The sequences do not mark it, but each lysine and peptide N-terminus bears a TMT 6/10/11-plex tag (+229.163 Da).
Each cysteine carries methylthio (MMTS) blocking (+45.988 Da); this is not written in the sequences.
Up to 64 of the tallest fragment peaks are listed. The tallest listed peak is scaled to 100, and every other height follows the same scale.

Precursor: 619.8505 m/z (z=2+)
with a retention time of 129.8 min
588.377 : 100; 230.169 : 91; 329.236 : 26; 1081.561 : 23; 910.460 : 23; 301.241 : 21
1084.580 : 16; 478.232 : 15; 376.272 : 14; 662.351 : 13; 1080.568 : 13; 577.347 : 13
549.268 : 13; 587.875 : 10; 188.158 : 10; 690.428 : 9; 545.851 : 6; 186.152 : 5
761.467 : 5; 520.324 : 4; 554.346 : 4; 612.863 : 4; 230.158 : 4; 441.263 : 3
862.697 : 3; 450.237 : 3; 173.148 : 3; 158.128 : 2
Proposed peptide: VCALGGSK [very high, 99%]
Monoisotopic mass: 1237.6928 Da
Mass error: -5.2 ppm
Share of listed intensity explained: 55%
Bonds covered: 6 of 7
Protein match: WD repeat-containing protein 1 (Wdr1, Q5RKI0)
Location: 224-231
Neutral mass: 1237.686 Da
Marked peaks:
588.377 : 100 [none]; 230.169 : 91 [tag ion]; 329.236 : 26 [b1]; 1081.561 : 23 [none]; 910.460 : 23 [y7]; 301.241 : 21 [a1]
1084.580 : 16 [none]; 478.232 : 15 [b2]; 376.272 : 14 [y1]; 662.351 : 13 [b4]; 1080.568 : 13 [none]; 577.347 : 13 [y4]
549.268 : 13 [b3]; 587.875 : 10 [none]; 188.158 : 10 [none]; 690.428 : 9 [y5]; 545.851 : 6 [none]; 186.152 : 5 [none]
761.467 : 5 [y6]; 520.324 : 4 [y3]; 554.346 : 4 [none]; 612.863 : 4 [none]; 230.158 : 4 [none]; 441.263 : 3 [none]
862.697 : 3 [none]; 450.237 : 3 [a2]; 173.148 : 3 [none]; 158.128 : 2 [none]

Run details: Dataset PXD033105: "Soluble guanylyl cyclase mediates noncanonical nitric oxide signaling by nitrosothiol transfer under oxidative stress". The study's record names Mus musculus and Rattus norvegicus. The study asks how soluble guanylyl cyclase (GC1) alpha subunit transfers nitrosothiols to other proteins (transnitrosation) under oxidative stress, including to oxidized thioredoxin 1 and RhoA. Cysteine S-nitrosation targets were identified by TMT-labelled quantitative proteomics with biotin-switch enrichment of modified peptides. Enzyme: trypsin. Run on Q Exactive HF.